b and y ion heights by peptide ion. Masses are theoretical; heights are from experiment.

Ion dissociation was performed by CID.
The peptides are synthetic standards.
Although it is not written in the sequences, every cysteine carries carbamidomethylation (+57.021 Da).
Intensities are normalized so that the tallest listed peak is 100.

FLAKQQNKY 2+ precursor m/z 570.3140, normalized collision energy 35
182.081; 5 "y1"
261.160; 70 "b2"
310.176; 16 "y2"
332.197; 20 "b3"
340.672; 4 "y5²⁺"
358.708; 4 "b6²⁺"
404.719; 10 "y6²⁺"
415.730; 3 "b7²⁺"
424.219; 13 "y3"
440.238; 91 "y7²⁺"
460.292; 8 "b4"
479.777; 59 "b8²⁺"
496.780; 38 "y8²⁺"
552.278; 42 "y4"
588.350; 15 "b5"
680.336; 30 "y5"
716.409; 24 "b6"
808.431; 37 "y6"
830.452; 44 "b7"
879.468; 100 "y7"
958.547; 6 "b8"
992.552; 3 "y8"

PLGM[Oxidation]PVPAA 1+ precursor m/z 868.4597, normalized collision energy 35
258.145; 4 "y3"
268.166; 2 "b3"
415.201; 27 "b4"
454.266; 10 "y5"
512.254; 2 "b5"
601.301; 1 "y6"
611.322; 100 "b6"
658.323; 2 "y7"
708.375; 3 "b7"
771.407; 1 "y8"
779.412; 26 "b8"

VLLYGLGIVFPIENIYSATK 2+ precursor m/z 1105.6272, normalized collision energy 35
406.230; 1 "y4"
489.307; 2 "b4"
546.329; 3 "b5"
569.293; 3 "y5"
659.413; 6 "b6"
716.434; 13 "b7"
776.424; 2 "y14²⁺"
796.420; 2 "y7"
829.518; 27 "b8"
832.967; 5 "y15²⁺"
925.463; 4 "y8"
928.587; 40 "b9"
943.009; 8 "y17²⁺"
999.551; 3 "y18²⁺"
1056.093; 2 "y19²⁺"
1075.655; 30 "b10"
1135.599; 66 "y10"
1172.708; 1 "b11"
1282.668; 100 "y11"
1285.792; 1 "b12"
1381.736; 54 "y12"
1494.820; 9 "y13"
1551.842; 19 "y14"
1641.961; 4 "b15"
1664.926; 2 "y15"
1721.947; 6 "y16"
1963.094; 1 "b18"

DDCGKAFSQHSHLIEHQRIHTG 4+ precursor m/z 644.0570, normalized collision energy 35
231.061; 6 "b2"
314.146; 6 "y3"
356.198; 3 "y6²⁺"
391.092; 15 "b3"
397.661; 3 "b7²⁺"
424.728; 33 "y7²⁺"
427.230; 9 "y4"
441.177; 6 "b8²⁺"
447.578; 6 "y11³⁺"
448.113; 12 "b4"
457.523; 6 "b12³⁺"
476.588; 9 "y12³⁺"
489.249; 12 "y8²⁺"
495.218; 3 "b13³⁺"
505.206; 6 "b9²⁺"
522.275; 48 "y13³⁺"
532.912; 6 "b14³⁺"
545.791; 12 "y9²⁺"
564.961; 15 "y14³⁺"
573.735; 30 "b10²⁺"
576.208; 21 "b5"
583.331; 36 "y5"
602.333; 24 "y10²⁺"
617.251; 48 "b11²⁺"
621.613; 48 "b16³⁺"
647.245; 3 "b6"
664.299; 12 "b17³⁺"
666.673; 42 "y17³⁺"
670.863; 48 "y11²⁺"
685.781; 15 "b12²⁺"
709.372; 15 "y18³⁺"
711.390; 30 "y6"
714.379; 52 "y12²⁺"
716.333; 42 "b18³⁺"
728.379; 64 "y19³⁺"
742.323; 24 "b13²⁺"
754.027; 27 "b19³⁺"
781.722; 48 "y20³⁺"
782.908; 52 "y13²⁺"
794.314; 39 "b7"
798.865; 9 "b14²⁺"
799.714; 100 "b20³⁺"
820.065; 9 "y21³⁺"
846.938; 6 "y14²⁺"
848.449; 15 "y7"
863.386; 61 "b15²⁺"
881.346; 15 "b8"
890.453; 12 "y15²⁺"
931.916; 6 "b16²⁺"
963.988; 6 "y16²⁺"
977.491; 9 "y8"
999.506; 9 "y17²⁺"
1009.404; 12 "b9"
1090.575; 6 "y9"

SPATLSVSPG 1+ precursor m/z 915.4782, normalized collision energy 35
357.177; 1 "b4"
446.225; 1 "y5"
470.261; 11 "b5"
557.293; 13 "b6"
559.309; 4 "y6"
656.361; 37 "b7"
660.356; 5 "y7"
731.393; 3 "y8"
743.393; 100 "b8"
840.446; 29 "b9"

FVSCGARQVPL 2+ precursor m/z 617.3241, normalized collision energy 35
229.155; 51 "y2"
247.144; 1 "b2"
328.223; 1 "y3"
453.716; 4 "b8²⁺"
494.207; 9 "b4"
503.250; 13 "b9²⁺"
551.777; 8 "b10²⁺"
740.441; 2 "y7"
778.366; 1 "b7"
906.425; 3 "b8"
987.504; 5 "y9"
1005.493; 100 "b9"